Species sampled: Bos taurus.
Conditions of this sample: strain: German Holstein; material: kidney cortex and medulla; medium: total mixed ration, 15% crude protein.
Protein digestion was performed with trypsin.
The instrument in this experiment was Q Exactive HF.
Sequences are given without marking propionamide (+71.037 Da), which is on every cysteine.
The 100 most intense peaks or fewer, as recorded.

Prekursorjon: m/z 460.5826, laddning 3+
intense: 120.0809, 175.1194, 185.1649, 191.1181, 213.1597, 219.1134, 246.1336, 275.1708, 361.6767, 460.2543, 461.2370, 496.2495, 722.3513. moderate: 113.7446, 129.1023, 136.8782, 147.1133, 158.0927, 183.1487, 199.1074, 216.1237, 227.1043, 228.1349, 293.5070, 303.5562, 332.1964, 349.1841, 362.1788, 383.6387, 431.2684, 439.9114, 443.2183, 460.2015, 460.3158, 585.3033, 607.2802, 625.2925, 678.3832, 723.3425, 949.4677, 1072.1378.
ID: AFIVLNPEFSSR (firm)
Protein: Acyl-coenzyme A synthetase ACSM1, mitochondrial (ACSM1, Q9BEA2); Protein's organism: Bos taurus
Marked peaks:
m/z 175.12: y1 +R
m/z 349.18: y3 +SS
m/z 496.25: y4 +F
m/z 625.29: y5 +E
m/z 722.35: y6 +P
m/z 361.68: y6++
m/z 949.47: y8 +LN
m/z 219.11: b2 +AF
m/z 332.20: b3 +I
m/z 431.27: b4 +V
m/z 158.09: y1-NH3
m/z 607.28: y5-H2O
m/z 191.12: a2
m/z 185.16: internal IV-CO
m/z 199.11: internal PE-CO
m/z 213.16: internal IV
m/z 227.10: internal PE
m/z 228.13: internal LN
m/z 120.08: immonium F
m/z 362.18: y6++ isotope